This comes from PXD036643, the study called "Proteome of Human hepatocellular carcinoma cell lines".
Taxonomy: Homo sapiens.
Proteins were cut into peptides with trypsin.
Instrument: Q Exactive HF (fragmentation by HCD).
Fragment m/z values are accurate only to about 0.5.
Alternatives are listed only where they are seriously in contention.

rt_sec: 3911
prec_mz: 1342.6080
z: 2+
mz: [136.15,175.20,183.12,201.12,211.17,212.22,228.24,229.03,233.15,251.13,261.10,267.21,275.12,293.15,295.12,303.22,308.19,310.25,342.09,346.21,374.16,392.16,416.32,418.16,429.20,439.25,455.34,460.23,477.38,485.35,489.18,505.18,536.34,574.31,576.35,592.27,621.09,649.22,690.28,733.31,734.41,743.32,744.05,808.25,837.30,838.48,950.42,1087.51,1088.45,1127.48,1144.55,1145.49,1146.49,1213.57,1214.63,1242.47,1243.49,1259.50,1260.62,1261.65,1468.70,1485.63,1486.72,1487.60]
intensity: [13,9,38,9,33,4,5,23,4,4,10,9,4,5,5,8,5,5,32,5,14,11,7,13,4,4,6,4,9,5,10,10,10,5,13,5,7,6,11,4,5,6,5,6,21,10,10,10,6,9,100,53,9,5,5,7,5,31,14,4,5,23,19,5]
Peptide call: VEYPIMYSTDPEN(deam)GHIFNC(cam)IQR
Confidence: 40%
Precursor neutral mass: 2683.201 Da
Identified fragments:
175.20,y1
303.22,y2
416.32,y3
576.35,y4
690.28,y5
837.30,y6
950.42,y7
1087.51,y8
1144.55,y9
1259.50,y10
1485.63,y12
743.32,y12^2+
229.03,b2
392.16,b3
489.18,b4
733.31,b6
1127.48,y9-NH3
1242.47,y10-NH3
1468.70,y12-NH3
734.41,y12-H2O^2+
211.17,b2-H2O
374.16,b3-H2O
201.12,a2
574.31,a5
136.15,imm(Y)
838.48,y6 isotope
1088.45,y8 isotope
1145.49,y9 isotope
1243.49,y10-NH3 isotope
1260.62,y10 isotope
1486.72,y12 isotope